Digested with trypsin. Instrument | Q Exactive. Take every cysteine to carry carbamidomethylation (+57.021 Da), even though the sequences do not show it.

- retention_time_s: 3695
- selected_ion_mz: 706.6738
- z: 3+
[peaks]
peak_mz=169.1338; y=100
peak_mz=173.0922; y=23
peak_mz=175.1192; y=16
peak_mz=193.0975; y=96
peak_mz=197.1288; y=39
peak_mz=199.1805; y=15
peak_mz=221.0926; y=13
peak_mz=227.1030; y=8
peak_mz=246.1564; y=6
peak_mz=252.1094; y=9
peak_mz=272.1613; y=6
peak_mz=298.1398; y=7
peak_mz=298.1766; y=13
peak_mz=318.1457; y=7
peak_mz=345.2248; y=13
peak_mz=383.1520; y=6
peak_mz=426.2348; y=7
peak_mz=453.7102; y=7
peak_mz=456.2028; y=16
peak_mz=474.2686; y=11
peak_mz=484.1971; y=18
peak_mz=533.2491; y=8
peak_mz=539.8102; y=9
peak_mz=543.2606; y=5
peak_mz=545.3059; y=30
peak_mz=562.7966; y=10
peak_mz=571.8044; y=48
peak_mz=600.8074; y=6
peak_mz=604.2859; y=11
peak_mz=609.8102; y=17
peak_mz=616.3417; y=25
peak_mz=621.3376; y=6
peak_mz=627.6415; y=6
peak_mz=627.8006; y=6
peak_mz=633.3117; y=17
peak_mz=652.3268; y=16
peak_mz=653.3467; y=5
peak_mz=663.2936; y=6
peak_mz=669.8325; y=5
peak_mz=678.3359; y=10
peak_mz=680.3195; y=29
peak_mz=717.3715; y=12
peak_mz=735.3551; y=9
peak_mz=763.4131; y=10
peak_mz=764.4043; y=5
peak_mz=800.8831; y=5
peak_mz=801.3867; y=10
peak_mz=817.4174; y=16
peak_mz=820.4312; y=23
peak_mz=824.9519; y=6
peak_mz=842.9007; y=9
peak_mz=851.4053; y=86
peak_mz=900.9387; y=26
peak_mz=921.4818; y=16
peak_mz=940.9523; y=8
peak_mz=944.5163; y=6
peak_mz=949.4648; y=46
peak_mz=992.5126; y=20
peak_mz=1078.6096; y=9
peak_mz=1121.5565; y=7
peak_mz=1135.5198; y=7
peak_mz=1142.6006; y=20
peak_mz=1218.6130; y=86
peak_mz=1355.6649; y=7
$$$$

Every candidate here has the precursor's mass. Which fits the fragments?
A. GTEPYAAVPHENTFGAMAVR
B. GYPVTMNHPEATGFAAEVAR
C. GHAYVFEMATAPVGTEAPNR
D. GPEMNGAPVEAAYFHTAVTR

GYPVTMNHPEATGFAAEVAR (B). Matched b and y ions: 2 for A, 22 for B, 1 for C and 2 for D.

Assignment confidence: 0.99
Ions assigned: int PV-CO = 169.1338, y1 = 175.1192, a2 = 193.0975, int PV = 197.1288, b2 = 221.0926, int PE = 227.1030, y2 = 246.1564, int NH = 252.1094, int PEA = 298.1398, int PVT = 298.1766, b3 = 318.1457, y3 = 345.2248, int MNH = 383.1520, y4 = 474.2686, int TMNH = 484.1971, int PVTMN = 543.2606, y5 = 545.3059, y12-H2O++ = 600.8074, y12++ = 609.8102, y6 = 616.3417, y18+++ = 633.3117, y13-NH3++ = 669.8325, y13++ = 678.3359, int PVTMNH = 680.3195, y14++ = 735.3551, y7 = 763.4131, y15++ = 800.8831, y15++ iso1 = 801.3867, y8 = 820.4312, y16-NH3++ = 842.9007, y16++ = 851.4053, y17++ = 900.9387, y9 = 921.4818, y18-NH3++ = 940.9523, y18++ = 949.4648, y10 = 992.5126, y11 = 1121.5565, y12 = 1218.6130, y13 = 1355.6649
Likely co-fragmented peptide: TAVPGTGIIAGGPM[+15.9949]R (2+, m/z 707.38): b2 = 173.0922, b3 = 272.1613, b5 = 426.2348, y5 = 533.2491, y6 = 604.2859, y7 = 717.3715, y12 = 1142.6006